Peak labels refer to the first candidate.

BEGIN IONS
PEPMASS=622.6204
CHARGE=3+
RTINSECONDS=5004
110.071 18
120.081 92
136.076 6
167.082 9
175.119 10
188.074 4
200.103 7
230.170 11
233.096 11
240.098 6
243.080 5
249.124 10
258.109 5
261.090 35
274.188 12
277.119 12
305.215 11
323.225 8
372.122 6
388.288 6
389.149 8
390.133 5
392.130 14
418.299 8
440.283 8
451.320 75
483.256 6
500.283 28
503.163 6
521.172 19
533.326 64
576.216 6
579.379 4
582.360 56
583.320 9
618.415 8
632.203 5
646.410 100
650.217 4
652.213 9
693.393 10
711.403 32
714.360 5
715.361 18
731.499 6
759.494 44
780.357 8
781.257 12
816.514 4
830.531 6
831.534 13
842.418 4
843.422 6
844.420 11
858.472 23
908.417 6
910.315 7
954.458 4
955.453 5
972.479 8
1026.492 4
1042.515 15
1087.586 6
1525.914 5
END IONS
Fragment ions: {"y1": 451.32, "y2": 582.36, "y3": 711.40, "y4": 858.47, "b2": 261.09, "b3": 392.13, "b4": 521.17, "b5": 652.21, "b6": 781.26, "y3-H2O": 693.39, "b2-H2O": 243.08, "b4-H2O": 503.16, "a2": 233.10, "internal EQ-H2O": 240.10, "internal FE-CO": 249.12, "internal EQ": 258.11, "internal FE": 277.12, "internal EME-H2O": 372.12, "internal MEQ": 389.15, "internal EME": 390.13, "Imm-F": 120.08, "cleaved tag": 305.22}
Interpretation: MEMEMEQVFEMK[+304.2071]
Estimated probability: 99%
Not ruled out: none close
Molecular formula: C73[13C]7H129N15[15N]2O25S4; Theoretical neutral mass: 1864.8404 Da; Precursor error: -0.5 ppm; Explained intensity: 47%; Bonds covered: 9 of 11; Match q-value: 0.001; Neutral mass: 1864.839 Da

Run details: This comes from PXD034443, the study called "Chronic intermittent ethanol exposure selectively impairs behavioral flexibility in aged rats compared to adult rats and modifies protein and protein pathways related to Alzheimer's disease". Source organism: Rattus norvegicus. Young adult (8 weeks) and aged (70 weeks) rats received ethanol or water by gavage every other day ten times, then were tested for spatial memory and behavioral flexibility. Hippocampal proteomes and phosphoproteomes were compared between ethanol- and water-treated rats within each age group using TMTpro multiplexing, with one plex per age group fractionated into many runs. Experimental condition: material: hippocampus; time: young adult (8 weeks old at start); tmt mix: ethanol gavage and water gavage rats; fraction: 13. Protease: trypsin. Instrument = Q Exactive HF.